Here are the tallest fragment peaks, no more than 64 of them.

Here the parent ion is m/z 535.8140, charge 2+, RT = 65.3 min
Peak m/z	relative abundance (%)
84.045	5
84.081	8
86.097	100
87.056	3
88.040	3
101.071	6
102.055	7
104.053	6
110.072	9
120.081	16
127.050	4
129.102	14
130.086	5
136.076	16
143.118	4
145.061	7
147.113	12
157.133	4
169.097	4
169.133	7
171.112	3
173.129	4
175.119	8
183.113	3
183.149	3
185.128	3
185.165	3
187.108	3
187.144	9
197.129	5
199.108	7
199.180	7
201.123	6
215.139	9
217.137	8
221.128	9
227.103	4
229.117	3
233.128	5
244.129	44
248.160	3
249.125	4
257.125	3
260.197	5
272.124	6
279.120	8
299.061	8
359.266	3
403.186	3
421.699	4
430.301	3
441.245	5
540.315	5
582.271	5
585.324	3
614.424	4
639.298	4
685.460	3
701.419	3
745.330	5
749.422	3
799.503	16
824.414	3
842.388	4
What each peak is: imm. K-NH3 (84.08), imm. L/I (86.10), imm. N (87.06), imm. D (88.04), y1-H2O (129.10), y1-NH3 (130.09), int(AV-CO) (143.12), a1 (145.06), y1 (147.11), int(AI-CO) (157.13), int(AV) (171.11), int(AI) (185.13), a2 (244.13), int(NAA) (257.13), y2 (260.20), b2 (272.12), y3 (359.27), y4 (430.30), y6 (614.42), y7 (685.46), y8 (799.50)
First choice: (+57.02)-DVNAAIAVIK, low; else D(+57.02)VNAAIAVIK, very low
Neutral mass: 1069.613 Da

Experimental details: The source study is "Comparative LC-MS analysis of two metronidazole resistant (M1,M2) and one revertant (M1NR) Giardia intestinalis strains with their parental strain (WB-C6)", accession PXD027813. Organism: Giardia lamblia ATCC 50803. Conditions of this sample: material: trophozoite cells; medium: TYI-S-33; strain: WB-C6; genotype: parental, metronidazole sensitive. Peptides were produced with trypsin as the protease. Run on Q Exactive Plus, fragmented with HCD.